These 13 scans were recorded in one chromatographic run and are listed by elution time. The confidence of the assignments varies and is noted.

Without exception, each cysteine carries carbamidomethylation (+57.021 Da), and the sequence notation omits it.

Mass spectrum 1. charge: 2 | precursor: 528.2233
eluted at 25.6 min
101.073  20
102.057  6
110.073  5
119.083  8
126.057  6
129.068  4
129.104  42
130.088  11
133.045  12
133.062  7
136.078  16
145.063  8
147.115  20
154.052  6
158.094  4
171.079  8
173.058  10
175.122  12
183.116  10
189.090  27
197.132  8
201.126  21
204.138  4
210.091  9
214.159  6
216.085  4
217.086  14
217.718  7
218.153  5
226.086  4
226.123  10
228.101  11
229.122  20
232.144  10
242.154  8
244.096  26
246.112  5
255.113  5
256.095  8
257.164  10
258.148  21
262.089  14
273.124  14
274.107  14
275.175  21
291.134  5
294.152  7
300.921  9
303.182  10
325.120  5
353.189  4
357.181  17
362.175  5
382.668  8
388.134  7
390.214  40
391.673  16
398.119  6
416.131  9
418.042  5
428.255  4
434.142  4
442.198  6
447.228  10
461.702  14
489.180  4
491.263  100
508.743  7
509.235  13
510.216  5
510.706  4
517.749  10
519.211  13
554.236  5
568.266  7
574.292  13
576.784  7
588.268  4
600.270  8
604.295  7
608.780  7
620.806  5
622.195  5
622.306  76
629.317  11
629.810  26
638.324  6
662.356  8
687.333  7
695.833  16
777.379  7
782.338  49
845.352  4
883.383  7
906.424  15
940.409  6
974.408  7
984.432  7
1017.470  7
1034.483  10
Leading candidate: N(deam)GTCMTSAGR [0.99]
Ion assignments:
491.263	y(5)
622.306	y(6)
782.338	y(7)
390.214	y(4)
391.673	y(7)++
461.702	y(9)-H2O++
274.107	b(3)
175.122	y(1)
133.045	imm. C(cam)
303.182	y(3)
232.144	y(2)
173.058	b(2)
416.131	b(4)-H2O
145.063	a(2)
382.668	y(7)-H2O++
256.095	b(3)-H2O
883.383	y(8)
604.295	y(6)-H2O
940.409	y(9)
442.198	y(8)++
246.112	a(3)
434.142	b(4)
158.094	y(1)-NH3

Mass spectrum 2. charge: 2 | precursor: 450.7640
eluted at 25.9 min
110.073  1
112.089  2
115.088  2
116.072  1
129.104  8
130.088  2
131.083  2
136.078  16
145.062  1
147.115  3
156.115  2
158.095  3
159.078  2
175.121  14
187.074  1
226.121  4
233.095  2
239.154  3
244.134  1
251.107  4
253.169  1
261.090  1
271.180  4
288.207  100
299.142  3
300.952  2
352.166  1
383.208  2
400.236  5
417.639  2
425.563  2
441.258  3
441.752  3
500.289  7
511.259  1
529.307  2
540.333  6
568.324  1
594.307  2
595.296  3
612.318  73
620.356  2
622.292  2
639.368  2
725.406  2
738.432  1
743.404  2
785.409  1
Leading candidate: GSVRPDIR as its M+1 isotope [0.98]
Ion assignments:
288.207	y(2)
612.318	b(6)
175.121	y(1)
500.289	y(4)
400.236	b(4)
271.180	y(2)-NH3
226.121	b(3)-H2O
441.258	precursor-H2O++
595.296	b(6)-NH3
158.095	y(1)-NH3
441.752	precursor-NH3++
639.368	y(5)-NH3
594.307	b(6)-H2O
383.208	b(4)-NH3
725.406	b(7)
112.089	imm. R-NH3
145.062	b(2)
738.432	y(6)-NH3
244.134	b(3)

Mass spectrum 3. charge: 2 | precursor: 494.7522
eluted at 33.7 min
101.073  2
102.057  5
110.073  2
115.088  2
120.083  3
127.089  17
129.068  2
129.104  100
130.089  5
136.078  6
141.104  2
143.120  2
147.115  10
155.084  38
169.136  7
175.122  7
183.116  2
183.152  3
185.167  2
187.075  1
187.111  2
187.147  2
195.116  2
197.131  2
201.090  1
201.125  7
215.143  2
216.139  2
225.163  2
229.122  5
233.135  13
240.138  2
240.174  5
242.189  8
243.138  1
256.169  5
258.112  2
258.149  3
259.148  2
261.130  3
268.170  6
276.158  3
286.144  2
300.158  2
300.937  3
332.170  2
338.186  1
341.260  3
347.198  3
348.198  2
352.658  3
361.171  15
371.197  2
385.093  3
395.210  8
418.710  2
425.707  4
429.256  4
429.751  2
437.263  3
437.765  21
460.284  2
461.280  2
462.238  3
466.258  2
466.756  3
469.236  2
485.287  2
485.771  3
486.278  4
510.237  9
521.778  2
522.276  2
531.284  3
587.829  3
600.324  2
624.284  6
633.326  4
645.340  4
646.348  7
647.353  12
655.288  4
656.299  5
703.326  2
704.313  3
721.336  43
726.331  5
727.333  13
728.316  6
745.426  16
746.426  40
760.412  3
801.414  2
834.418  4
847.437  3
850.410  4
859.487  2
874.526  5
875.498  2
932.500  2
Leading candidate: GPLPNN(deam)GYR [0.99]
Ion assignments:
721.336	y(6)
155.084	b(2)
127.089	a(2)
361.171	y(6)++
510.237	y(4)
395.210	y(3)
175.122	y(1)
136.078	imm. Y
624.284	y(5)
268.170	b(3)
240.174	a(3)
834.418	y(7)
352.658	y(6)-NH3++
462.238	b(5)-NH3
704.313	y(6)-NH3
338.186	y(2)

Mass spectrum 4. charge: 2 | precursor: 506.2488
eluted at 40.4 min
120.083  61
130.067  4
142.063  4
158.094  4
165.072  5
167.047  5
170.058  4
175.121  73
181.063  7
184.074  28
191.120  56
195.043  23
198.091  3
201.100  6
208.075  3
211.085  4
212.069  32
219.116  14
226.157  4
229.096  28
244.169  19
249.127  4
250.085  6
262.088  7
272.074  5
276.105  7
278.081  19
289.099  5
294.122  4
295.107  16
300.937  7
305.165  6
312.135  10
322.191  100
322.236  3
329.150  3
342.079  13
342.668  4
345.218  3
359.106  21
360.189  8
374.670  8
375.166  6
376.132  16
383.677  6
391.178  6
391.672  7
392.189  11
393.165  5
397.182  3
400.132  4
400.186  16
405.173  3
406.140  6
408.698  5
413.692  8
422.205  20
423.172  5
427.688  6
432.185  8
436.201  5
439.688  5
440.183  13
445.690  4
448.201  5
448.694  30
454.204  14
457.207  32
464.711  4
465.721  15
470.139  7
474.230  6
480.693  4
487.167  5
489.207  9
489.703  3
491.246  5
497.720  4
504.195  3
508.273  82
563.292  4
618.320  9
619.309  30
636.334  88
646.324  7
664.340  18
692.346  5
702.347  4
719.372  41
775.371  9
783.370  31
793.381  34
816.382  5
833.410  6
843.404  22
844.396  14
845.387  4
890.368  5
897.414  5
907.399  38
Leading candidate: AFETW(diox)TPK [0.75]
Ion assignments:
120.083	imm. F
191.120	a(2)
793.381	y(6)
244.169	y(2)
664.340	y(5)
219.116	b(2)
775.371	y(6)-H2O
646.324	y(5)-H2O
226.157	y(2)-H2O
563.292	y(4)
345.218	y(3)

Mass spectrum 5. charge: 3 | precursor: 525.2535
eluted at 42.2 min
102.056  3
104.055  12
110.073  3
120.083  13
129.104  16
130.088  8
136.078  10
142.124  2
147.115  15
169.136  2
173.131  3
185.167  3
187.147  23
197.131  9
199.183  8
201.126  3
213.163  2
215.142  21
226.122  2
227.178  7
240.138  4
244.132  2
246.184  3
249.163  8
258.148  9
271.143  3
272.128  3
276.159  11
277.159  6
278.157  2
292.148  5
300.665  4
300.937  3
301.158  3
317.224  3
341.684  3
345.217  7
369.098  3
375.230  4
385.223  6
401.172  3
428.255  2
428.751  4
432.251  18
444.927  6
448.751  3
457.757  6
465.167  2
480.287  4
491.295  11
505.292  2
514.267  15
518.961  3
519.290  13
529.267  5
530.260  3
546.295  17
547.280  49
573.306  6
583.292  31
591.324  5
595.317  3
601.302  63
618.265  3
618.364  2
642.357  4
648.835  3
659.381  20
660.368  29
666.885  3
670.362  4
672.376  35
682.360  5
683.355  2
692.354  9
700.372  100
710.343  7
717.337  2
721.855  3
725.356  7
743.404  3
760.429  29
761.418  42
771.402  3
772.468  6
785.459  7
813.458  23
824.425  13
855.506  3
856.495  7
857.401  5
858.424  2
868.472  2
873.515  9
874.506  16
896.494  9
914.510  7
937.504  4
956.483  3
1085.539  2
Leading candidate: MNDKEVFDDYAVK [0.90]
Ion assignments:
129.104	y(1)-H2O
147.115	y(1)
120.083	imm. F
104.055	imm. M
136.078	imm. Y
130.088	y(1)-NH3
710.343	y(6)
857.401	y(7)
480.287	y(4)
721.855	y(12)++
102.056	imm. E
595.317	y(5)
317.224	y(3)
956.483	y(8)
618.265	b(5)
246.184	y(2)
717.337	b(6)
1085.539	y(9)

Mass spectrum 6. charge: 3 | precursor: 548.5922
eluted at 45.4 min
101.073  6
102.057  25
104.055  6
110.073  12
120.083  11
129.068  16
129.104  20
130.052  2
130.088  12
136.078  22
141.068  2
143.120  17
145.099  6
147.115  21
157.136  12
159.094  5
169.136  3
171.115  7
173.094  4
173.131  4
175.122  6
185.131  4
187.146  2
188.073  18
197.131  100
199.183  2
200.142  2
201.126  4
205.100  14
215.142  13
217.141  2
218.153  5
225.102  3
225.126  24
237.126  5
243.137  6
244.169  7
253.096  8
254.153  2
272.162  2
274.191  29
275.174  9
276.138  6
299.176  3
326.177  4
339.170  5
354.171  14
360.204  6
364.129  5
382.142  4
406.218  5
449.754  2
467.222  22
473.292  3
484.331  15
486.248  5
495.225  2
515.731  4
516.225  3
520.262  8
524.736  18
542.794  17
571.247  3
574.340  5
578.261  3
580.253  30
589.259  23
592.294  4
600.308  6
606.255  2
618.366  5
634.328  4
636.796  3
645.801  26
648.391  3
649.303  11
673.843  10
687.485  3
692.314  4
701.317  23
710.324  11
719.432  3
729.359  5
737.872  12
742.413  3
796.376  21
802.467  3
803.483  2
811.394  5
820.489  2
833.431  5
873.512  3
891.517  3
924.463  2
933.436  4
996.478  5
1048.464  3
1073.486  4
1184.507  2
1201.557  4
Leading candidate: EIELEN(-nh3)HFENMGAK [0.75]
Ion assignments:
580.253	y(10)++
102.057	a(1)
225.126	b(2)-H2O
701.317	y(12)++
467.222	y(8)++
796.376	y(7)
147.115	y(1)
129.104	y(1)-H2O
354.171	b(3)-H2O
215.142	a(2)
130.088	y(1)-NH3
110.073	imm. H
649.303	y(6)
120.083	imm. F
275.174	y(3)
520.262	y(5)
104.055	imm. M
243.137	b(2)
218.153	y(2)
364.129	int EN(-nh3)H
406.218	y(4)
692.314	y(12)-H2O++
201.126	y(2)-NH3
515.731	y(9)++
933.436	y(8)
571.247	y(10)-H2O++
636.796	y(11)++
200.142	y(2)-H2O

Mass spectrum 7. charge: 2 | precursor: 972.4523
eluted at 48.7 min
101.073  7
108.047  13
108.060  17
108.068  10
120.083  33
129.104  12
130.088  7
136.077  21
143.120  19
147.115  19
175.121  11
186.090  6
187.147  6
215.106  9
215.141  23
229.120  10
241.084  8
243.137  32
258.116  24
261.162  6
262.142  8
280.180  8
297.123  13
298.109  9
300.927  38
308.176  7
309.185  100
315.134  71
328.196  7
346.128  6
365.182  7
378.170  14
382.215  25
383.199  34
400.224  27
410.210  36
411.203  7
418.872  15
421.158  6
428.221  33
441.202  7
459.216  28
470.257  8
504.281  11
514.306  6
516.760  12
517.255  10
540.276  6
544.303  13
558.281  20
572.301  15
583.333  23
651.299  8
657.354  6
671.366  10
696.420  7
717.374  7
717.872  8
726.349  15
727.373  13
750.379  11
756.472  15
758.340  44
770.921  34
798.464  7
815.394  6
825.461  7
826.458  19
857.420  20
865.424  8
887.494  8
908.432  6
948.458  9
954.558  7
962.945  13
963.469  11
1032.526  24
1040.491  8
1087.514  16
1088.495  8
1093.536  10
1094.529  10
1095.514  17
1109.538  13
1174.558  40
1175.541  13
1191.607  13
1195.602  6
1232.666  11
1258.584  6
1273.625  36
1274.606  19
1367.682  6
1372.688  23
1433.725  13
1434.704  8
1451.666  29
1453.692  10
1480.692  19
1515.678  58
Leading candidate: QEGIPCYFTM(ox)DAGPNVK as its M+1 isotope [0.90]
Ion assignments:
315.134	b(3)
1515.678	y(13)
758.340	y(13)++
410.210	b(4)-H2O
120.083	imm. F
428.221	b(4)
400.224	a(4)
258.116	b(2)
136.077	imm. Y
147.115	y(1)
1095.514	y(10)
726.349	y(13)-CH4SO++
962.945	precursor-H2O++
297.123	b(3)-H2O
129.104	y(1)-H2O
948.458	y(9)
298.109	b(3)-NH3
241.084	b(2)-NH3
130.088	y(1)-NH3
101.073	a(1)
1258.584	y(11)
421.158	int PCY
514.306	y(5)

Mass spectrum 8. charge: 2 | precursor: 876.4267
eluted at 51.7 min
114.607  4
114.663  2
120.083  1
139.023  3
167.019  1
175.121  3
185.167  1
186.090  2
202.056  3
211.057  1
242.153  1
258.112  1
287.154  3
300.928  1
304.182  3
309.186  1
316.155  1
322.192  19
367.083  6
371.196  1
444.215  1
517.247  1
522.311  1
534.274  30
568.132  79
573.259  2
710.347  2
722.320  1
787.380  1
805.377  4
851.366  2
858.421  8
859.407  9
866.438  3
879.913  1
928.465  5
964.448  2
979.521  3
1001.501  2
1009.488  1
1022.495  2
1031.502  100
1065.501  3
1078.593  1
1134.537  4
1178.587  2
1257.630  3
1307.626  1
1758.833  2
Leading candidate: SDIQELTLEEVM(ox)GDR as its M+1 isotope [0.90]
Ion assignments:
175.121	y(1)
1065.501	y(9)
1257.630	b(11)
851.366	y(7)
573.259	b(5)
964.448	y(8)
1178.587	y(10)
1001.501	y(9)-CH4SO
1307.626	y(11)
316.155	b(3)
722.320	y(6)
787.380	b(7)
444.215	b(4)

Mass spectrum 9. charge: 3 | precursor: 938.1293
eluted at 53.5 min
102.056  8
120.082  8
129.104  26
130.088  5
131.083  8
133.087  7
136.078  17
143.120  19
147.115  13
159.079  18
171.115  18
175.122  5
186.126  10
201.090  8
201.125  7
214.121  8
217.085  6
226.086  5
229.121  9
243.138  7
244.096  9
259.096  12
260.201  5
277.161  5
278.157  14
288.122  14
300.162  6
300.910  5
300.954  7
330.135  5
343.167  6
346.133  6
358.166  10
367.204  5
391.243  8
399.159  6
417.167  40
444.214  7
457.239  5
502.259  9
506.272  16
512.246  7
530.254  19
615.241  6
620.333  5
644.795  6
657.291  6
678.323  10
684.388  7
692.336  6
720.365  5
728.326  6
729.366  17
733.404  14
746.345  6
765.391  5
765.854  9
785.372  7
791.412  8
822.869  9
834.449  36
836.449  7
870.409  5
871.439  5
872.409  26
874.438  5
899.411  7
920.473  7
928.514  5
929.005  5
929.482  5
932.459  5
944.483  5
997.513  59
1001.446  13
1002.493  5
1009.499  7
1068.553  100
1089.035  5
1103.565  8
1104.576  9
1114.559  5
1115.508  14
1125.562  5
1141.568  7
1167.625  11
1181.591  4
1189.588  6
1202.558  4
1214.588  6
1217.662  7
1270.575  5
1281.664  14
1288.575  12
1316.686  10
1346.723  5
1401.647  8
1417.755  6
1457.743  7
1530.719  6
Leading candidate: SAEEISEKPDDSLENVAYTNIDIMK as its M+1 isotope [0.99]
Ion assignments:
1068.553	y(9)
997.513	y(8)
417.167	b(4)
834.449	y(7)
129.104	y(1)-H2O
872.409	b(16)++
143.120	int VA-CO
530.254	b(5)
171.115	int VA
159.079	b(2)
136.078	imm. Y
506.272	y(4)
733.404	y(6)
1281.664	y(11)
278.157	y(2)
288.122	b(3)
147.115	y(1)
1288.575	b(12)
259.096	int EE
1167.625	y(10)
186.126	int NV-CO
229.121	int ID
244.096	int EN
765.854	b(14)++
502.259	a(5)
822.869	b(15)++
391.243	y(3)
1401.647	b(13)
102.056	imm. E
131.083	a(2)
201.090	int AE
214.121	int NV
899.411	b(17)-NH3++
201.125	int IS
1141.568	y(20)++
444.214	int SLEN
512.246	b(5)-H2O
243.138	int EI
1530.719	b(14)
728.326	b(7)-H2O
343.167	int ENV
692.336	b(13)-H2O++
1189.588	y(21)-NH3++
217.085	int SE
644.795	b(12)++
399.159	b(4)-H2O
874.438	b(8)
1089.035	y(19)-H2O++
330.135	int AEE
226.086	int EN-H2O
1270.575	b(12)-H2O
367.204	y(6)++
130.088	y(1)-NH3
1202.558	b(22)-NH3++

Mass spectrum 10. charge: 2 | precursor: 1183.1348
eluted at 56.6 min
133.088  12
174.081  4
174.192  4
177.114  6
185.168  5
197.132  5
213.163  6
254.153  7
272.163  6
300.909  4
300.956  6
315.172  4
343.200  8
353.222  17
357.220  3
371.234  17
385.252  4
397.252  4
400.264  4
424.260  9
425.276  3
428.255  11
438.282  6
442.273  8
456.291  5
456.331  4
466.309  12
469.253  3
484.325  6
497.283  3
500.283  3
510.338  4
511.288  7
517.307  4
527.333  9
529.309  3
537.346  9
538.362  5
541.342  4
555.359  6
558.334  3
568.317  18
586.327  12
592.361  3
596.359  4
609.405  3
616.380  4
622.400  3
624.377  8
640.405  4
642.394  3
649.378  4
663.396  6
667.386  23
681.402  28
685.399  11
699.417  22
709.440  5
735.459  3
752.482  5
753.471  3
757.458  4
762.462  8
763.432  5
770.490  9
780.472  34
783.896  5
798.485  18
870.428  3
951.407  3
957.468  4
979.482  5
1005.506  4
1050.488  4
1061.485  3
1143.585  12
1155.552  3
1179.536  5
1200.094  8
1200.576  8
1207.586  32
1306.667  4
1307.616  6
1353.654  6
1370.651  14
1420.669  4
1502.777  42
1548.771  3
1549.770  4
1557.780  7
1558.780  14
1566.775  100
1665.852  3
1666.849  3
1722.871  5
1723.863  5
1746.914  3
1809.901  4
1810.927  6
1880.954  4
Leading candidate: LVGTIASGVPVYPMSEM(ox)VEQLK as its M+1 isotope [0.80]; or LVGTIASGVPVYPM(ox)SEMVEQLK as its M+1 isotope [0.10]
These differ only in where the modification sits.
Ion assignments, taking the likeliest candidate:
1566.775	y(13)
1502.777	y(13)-CH4SO
780.472	b(9)-H2O
1207.586	y(10)
681.402	b(8)-H2O
699.417	b(8)
798.485	b(9)
353.222	b(4)-H2O
371.234	b(4)
1370.651	y(11)
466.309	b(5)-H2O
1143.585	y(10)-CH4SO
770.490	a(9)
537.346	b(6)-H2O
343.200	int GTIA
624.377	b(7)-H2O
254.153	int GVP
213.163	b(2)
272.163	int GTI
484.325	b(5)
555.359	b(6)
1723.863	y(15) 13C
979.482	y(8)
783.896	y(13)++
197.132	int VP
185.168	a(2)
1722.871	y(15)
1880.954	y(17)
1809.901	y(16)
517.307	y(4)
315.172	int ASGV
1549.770	y(13)-NH3
616.380	y(5)
1666.849	y(14) 13C
642.394	b(7)
500.283	y(4)-NH3
1665.852	y(14)
1548.771	y(13)-H2O

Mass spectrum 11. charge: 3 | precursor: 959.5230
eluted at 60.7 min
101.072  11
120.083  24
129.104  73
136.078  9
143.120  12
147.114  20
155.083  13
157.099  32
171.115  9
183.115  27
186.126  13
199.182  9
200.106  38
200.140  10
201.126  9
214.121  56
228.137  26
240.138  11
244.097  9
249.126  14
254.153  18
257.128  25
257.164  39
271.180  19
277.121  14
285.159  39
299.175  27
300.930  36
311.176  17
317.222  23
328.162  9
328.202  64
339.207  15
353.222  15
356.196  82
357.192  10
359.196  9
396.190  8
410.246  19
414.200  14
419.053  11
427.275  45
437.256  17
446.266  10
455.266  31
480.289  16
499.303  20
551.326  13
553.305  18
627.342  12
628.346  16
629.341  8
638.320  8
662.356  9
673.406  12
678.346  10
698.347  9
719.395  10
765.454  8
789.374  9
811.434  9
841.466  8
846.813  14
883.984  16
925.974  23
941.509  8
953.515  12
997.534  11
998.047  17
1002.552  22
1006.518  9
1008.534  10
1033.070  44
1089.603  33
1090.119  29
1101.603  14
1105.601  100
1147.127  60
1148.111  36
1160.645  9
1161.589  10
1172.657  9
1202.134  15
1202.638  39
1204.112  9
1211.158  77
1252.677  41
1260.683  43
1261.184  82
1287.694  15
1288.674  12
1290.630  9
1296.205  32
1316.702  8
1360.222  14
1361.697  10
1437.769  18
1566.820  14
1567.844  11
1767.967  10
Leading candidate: GVGAAVQDIANLSIEGKFPGGETLAYGLK as its M+1 isotope [0.99]
Ion assignments:
1105.601	y(11)
356.196	b(5)
1261.184	y(24)++ 13C
1211.158	y(23)++
129.104	a(2)
328.202	a(5)
1147.127	y(22)++
214.121	b(3)
427.275	a(6)
1033.070	y(20)++
1260.683	y(24)++
1252.677	y(12)
285.159	b(4)
1202.638	y(23)-NH3++
257.164	a(4)
200.106	int GAA
1089.603	y(21)++
1296.205	y(25)++
157.099	b(2)
455.266	b(6)
183.115	int LS-H2O
299.175	int AVQ
228.137	int VQ
120.083	imm. F
925.974	b(19)-NH3++
317.222	y(3)
147.114	y(1)
1437.769	y(14)
553.305	y(11)++
437.256	b(6)-H2O
480.289	y(4)
883.984	y(17)++
1287.694	y(25)-NH3++
1202.134	y(23)-H2O++
414.200	int AVQD
1566.820	y(15)
1360.222	y(27)++
186.126	a(3)
551.326	y(5)
155.083	int PG
143.120	int AV-CO
953.515	precursor-NH3+++
101.072	imm. Q
997.534	y(19)++
719.395	y(14)++
200.140	int VQ-CO
1008.534	y(10)
136.078	imm. Y
201.126	int LS
811.434	b(9)
171.115	int AV
244.097	int QD
698.347	b(8)
765.454	y(7)

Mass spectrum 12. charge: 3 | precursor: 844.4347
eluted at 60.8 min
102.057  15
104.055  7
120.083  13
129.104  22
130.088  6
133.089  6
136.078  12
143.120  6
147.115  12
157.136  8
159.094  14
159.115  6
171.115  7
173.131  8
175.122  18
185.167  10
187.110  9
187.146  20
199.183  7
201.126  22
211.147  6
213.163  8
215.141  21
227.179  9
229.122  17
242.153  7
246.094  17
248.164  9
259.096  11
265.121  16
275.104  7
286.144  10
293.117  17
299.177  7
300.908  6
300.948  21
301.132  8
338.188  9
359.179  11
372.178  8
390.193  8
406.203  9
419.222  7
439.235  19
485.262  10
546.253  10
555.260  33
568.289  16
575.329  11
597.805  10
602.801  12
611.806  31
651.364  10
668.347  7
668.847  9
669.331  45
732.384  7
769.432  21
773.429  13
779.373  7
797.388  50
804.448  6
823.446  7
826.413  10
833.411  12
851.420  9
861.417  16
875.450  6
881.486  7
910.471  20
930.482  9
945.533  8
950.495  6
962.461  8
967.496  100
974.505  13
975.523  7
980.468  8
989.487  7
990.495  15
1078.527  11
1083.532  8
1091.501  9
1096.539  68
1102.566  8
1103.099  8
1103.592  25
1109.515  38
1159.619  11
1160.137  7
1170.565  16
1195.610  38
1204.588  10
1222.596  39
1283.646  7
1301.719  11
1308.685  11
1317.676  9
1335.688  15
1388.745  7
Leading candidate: EYSKETIEELLVEGIQTETYR as its M+1 isotope [0.99]
Ion assignments:
967.496	y(8)
1096.539	y(9)
797.388	y(6)
669.331	y(5)
1222.596	b(10)
1195.610	y(10)
1109.515	b(9)
555.260	b(9)++
611.806	b(10)++
201.126	int VE-CO
215.141	int TI
910.471	y(7)
187.146	int TI-CO
439.235	y(3)
175.122	y(1)
229.122	int VE
293.117	b(2)
265.121	a(2)
1335.688	b(11)
102.057	a(1)
136.078	imm. Y
602.801	b(10)-H2O++
833.411	b(7)-H2O
259.096	int EE
1308.685	y(11)
1078.527	y(9)-H2O
185.167	int LV-CO
286.144	int VEG
546.253	b(9)-H2O++
1204.588	b(10)-H2O
1317.676	b(11)-H2O
338.188	y(2)
1091.501	b(9)-H2O
851.420	b(7)
668.847	b(11)++ 13C
227.179	int LL
213.163	int LV
980.468	b(8)
390.193	y(6)-H2O++
962.461	b(8)-H2O
372.178	int IEE
275.104	b(2)-H2O
779.373	y(6)-H2O
299.177	int GIQ
199.183	int LL-CO
668.347	b(11)++
171.115	int GI
242.153	int IQ
143.120	int GI-CO

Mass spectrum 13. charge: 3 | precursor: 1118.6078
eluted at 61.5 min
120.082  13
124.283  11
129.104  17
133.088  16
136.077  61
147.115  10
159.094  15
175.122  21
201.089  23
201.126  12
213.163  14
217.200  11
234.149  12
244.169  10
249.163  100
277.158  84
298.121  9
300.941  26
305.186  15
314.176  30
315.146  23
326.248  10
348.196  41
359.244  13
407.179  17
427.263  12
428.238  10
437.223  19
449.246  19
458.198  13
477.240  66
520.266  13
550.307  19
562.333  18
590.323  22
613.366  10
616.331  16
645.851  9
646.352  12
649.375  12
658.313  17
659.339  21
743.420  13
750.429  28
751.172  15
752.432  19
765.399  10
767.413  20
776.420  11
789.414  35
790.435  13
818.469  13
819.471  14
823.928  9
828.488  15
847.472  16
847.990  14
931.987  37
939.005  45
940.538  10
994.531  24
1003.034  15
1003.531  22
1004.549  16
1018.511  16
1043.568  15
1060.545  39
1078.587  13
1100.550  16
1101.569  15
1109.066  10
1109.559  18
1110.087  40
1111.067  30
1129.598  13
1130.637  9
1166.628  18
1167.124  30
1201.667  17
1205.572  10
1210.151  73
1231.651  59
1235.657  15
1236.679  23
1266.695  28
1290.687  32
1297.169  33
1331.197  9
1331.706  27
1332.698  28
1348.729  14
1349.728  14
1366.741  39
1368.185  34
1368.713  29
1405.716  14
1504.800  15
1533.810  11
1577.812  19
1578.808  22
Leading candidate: IVLIGANHAGIAASNTILDNYPENELVIFDR as its M+1 isotope [0.85]
Ion assignments:
136.077	imm. Y
1231.651	y(10)
175.122	y(1)
437.223	y(3)
550.307	y(4)
752.432	b(16)++
616.331	y(10)++
213.163	b(2)
743.420	b(16)-H2O++
120.082	imm. F
649.375	y(5)
326.248	b(3)

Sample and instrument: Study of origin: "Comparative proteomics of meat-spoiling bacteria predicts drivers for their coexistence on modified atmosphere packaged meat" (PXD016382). The protease here was trypsin. Instrument used: Q Exactive HF-X. Fragmentation used: HCD.